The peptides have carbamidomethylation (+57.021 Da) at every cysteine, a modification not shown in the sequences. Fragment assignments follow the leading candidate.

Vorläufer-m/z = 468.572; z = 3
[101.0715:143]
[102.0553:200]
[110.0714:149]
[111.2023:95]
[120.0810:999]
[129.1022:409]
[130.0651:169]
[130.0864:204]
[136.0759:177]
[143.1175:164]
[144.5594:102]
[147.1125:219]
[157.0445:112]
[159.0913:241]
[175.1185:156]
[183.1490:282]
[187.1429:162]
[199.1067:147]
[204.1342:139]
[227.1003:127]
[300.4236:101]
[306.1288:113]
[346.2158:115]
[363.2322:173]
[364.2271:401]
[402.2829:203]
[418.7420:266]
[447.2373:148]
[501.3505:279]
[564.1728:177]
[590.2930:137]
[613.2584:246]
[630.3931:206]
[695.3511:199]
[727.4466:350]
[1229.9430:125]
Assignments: y1-H2O (129.10), y6(2+) (364.23), y6 (727.45), y4 (501.35), b5-CH4SO (613.26), imm(W) (159.09), y1 (147.11), y5 (630.39), y1-NH3 (130.09), y3 (402.28), imm(E) (102.06), b4 (564.17), precursor-CH4SO(3+) (447.24), a2 (306.13)
Best match: M(+15.99)WDDLPEVVRK
Confidence: very high, 99%
Other possibilities: none close
Modified residues: oxidation on M1
Formula: C62H98N16O19S
Theoretical neutral mass: 1402.6915 Da
Explained intensity: 44%
Organism: Mus musculus
Order not fixed by the main ion series: M1-D4, V9-R10

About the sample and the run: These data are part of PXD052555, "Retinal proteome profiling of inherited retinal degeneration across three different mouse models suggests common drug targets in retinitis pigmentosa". In terms of species, the sample is from Mus musculus. Sample conditions: material: retina; genotype: wild type; health: healthy; time: postnatal day 38; setting: dark rearing to postnatal day 28, then cyclic light rearing for 9 days; sex: male. Proteins were proteolysed with trypsin. Recorded with HCD fragmentation (instrument: Q Exactive).